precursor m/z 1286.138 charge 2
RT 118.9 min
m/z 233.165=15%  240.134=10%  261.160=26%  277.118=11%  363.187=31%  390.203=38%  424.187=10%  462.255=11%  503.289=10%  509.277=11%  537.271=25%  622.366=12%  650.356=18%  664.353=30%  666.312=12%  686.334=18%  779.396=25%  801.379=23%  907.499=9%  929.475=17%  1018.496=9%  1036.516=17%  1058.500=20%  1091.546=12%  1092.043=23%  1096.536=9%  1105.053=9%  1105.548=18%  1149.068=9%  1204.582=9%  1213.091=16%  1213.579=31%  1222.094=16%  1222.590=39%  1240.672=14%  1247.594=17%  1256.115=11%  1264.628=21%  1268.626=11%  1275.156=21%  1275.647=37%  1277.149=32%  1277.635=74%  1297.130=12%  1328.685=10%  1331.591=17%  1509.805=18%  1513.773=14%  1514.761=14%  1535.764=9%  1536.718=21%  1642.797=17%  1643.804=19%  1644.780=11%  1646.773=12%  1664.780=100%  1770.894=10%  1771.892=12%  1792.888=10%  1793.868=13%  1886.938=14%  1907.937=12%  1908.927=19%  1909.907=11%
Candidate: LFEFLEKPHVTGDVTGDTTVSEK with a sodium ion in place of a proton (+21.982 Da); the site is not settled
Probability: 0.90
Observed mass: 2570.261 Da
Marked peaks: 1664.780: y16, 1277.635: prec-NH3++, 390.203: b3, 1277.149: prec-H2O++, 363.187: y3, 664.353: y6, 261.160: b2, 779.396: b6, 537.271: b4, 1092.043: y20++ isotope, 1908.927: b17 isotope, 1105.548: b20++ isotope, 650.356: b5, 1036.516: y10, 1331.591: y13, 1213.091: b22++, 233.165: a2, 1240.672: b10, 1907.937: b17, 1091.546: y20++, 1646.773: y16-H2O, 666.312: y13++, 462.255: y4, 509.277: a4, 277.118: int. FE, 424.187: int. FEF, 1792.888: b16, 1096.536: b20-NH3++, 1204.582: b22-NH3++, 1535.764: b13, 1018.496: y10-H2O, 907.499: b7, 1105.053: b20++

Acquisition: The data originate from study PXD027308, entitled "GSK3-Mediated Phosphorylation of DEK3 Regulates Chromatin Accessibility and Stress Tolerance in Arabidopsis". Derived from Arabidopsis thaliana. Sample conditions: material: seedling nuclei; time: 10 days old; genotype: DEK3 T313A-GFP (phospho-null); treatment: GFP immunoprecipitation; extract: anti-GFP pull-down of cross-linked nuclear extract. Proteins were cut into peptides with trypsin. MS/MS on Q Exactive, fragmentation by HCD.